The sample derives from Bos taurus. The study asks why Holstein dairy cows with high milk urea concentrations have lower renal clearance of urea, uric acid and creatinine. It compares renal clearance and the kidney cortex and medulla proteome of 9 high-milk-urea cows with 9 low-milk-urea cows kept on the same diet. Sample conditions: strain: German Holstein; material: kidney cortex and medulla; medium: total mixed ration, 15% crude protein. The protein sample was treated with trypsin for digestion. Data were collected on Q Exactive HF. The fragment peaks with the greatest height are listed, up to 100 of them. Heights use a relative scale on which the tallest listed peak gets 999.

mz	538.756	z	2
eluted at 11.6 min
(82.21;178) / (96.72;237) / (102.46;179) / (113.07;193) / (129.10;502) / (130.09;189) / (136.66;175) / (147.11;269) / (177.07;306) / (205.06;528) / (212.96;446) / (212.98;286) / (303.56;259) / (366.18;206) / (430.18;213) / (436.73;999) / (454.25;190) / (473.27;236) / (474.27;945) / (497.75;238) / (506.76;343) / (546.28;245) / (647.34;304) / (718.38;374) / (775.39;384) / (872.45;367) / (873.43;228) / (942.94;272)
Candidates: {"M[Oxidation]GPGATAGGAE[Methyl]K": "more likely than not, 80%"}
Interpreted peaks:
129.10  y1-H2O
130.09  y1-NH3
147.11  y1
177.07  a2
205.06  b2
366.18  b5-CH4SO
436.73  y10 2+
506.76  precursor-CH4SO 2+
546.28  y6
647.34  y7
718.38  y8
775.39  y9
872.45  y10